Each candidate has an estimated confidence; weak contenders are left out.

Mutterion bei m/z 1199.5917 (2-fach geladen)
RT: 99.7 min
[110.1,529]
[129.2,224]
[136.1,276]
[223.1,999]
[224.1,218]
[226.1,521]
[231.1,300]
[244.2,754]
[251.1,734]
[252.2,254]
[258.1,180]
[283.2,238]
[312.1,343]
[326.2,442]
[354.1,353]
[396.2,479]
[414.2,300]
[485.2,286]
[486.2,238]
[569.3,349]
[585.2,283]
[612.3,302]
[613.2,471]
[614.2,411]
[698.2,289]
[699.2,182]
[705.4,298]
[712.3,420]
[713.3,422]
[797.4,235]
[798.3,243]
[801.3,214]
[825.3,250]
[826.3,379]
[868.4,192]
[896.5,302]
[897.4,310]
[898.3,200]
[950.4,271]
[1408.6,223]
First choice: [-17.0265]-QDYEPQGASVTILVSEEPIDPK
Conf.: uncertain, 60%
Could also be: something unlisted - uncertain, 40%
Fragment assignments:
y_1-H2O: 129.2
immonium Y: 136.1
y_2-H2O: 226.1
y_2: 244.2
y_5: 569.3
y_6: 698.2
b_7: 801.3

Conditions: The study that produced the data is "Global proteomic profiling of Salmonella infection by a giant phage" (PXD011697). The sample material stems from Salmonella phage SPN3US. Recorded for this sample: material: cells; medium: M9CA medium with glucose. The digesting enzyme was trypsin. The experiment used Orbitrap Fusion Lumos as its mass spectrometer. Expect fragment mass errors of up to 0.5 m/z.